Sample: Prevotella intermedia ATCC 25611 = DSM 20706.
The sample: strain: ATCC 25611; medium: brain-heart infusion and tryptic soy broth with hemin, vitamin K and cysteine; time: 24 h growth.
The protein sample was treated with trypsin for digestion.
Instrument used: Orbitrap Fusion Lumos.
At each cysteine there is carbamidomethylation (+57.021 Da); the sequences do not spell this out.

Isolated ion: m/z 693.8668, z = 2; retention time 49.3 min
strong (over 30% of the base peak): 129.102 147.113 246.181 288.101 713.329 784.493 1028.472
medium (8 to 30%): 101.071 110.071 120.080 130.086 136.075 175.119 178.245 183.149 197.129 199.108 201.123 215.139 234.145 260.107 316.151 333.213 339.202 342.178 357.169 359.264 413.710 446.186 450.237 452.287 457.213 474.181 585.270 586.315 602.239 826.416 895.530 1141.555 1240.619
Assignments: y1+ +K at 147.113, y2+ +V at 246.181, y3+ +I at 359.264, b4+ at 457.213, b5+ +Q at 585.270, b6+ +Q at 713.329, b7+ +L at 826.416, b9+ +SD at 1028.472, b10+ +I at 1141.555, b11+ +V at 1240.619, y1-H2O+ at 129.102, y1-NH3+ at 130.086, int(LSD) at 316.151, imm Q at 101.071
Top candidate: M(ox)D(-h2o)LVQQLSDIVK
Match confidence: 85%
Alternatives: anything else (15%)
Modifications: oxidation on M1 and dehydration on D2
Molecular formula: C60H103N15O20S
Matched intensity: 45%
Measured neutral mass: 1385.719 Da
Residues the ladder does not order: M1-V4, S8-D9